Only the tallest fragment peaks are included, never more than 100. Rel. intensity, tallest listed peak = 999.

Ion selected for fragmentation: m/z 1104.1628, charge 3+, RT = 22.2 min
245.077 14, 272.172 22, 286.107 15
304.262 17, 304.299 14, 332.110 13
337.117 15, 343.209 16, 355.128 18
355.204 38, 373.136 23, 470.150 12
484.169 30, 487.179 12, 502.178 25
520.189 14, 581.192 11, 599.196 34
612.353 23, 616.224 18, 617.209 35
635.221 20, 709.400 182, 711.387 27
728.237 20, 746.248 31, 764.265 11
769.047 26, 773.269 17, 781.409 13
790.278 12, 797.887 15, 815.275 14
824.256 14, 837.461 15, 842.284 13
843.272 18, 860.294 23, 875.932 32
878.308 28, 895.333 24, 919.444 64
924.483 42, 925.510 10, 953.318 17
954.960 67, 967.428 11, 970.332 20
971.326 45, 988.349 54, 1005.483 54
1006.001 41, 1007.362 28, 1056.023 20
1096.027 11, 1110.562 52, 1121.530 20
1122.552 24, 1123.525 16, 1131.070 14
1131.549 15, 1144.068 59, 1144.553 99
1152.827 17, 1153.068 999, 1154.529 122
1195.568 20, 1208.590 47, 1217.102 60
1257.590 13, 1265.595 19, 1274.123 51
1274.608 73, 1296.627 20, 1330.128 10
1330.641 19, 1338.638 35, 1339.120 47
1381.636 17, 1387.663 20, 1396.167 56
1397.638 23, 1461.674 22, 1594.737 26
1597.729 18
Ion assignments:
ion	m/z
y23++	1153.068
y7	709.400
y23-NH3++	1144.553
y19++	954.960
y18++	919.444
y24++	1217.102
y23-H2O++	1144.068
y27++	1396.167
y20++	1005.483
b9-H2O	988.349
y11	1110.562
y25++	1274.123
y24-NH3++	1208.590
y9	924.483
y7++	355.204
y26++	1338.638
b6-H2O	617.209
y17++	875.932
b7-H2O	746.248
b8	878.308
y16	1594.737
b5-H2O	502.178
y6	612.353
b8-H2O	860.294
b4-H2O	373.136
y2	272.172
y21++	1056.023
y13	1296.627
b6	635.221
y25-NH3++	1265.595
y26-NH3++ iso1	1330.641
y3	343.209
y8	837.461
y16++	797.887
b3-H2O	286.107
ED internal	245.077
b5	520.189
SED internal	332.110
DENQ internal	487.179
y22-NH3++	1096.027
b7	764.265
y26-NH3++	1330.128
Ranked matches:
1. ESSSEDENQPPTTASRPSNGEGESQPPTAAPR (very strong, 99%)
Modifications: none | Formula: C132H208N42O58 | Error: +1.5 ppm | Matched intensity: 71% | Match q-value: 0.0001 | Residues whose order the peaks leave open: E1-E5, P17-N19, G20-E21, G22-E23, P27-A29, P31-R32

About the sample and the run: This one is from Toxoplasma gondii GT1. Sample conditions: material: tachyzoites. Peptides were generated by digestion with trypsin. Spectrometer: Q Exactive.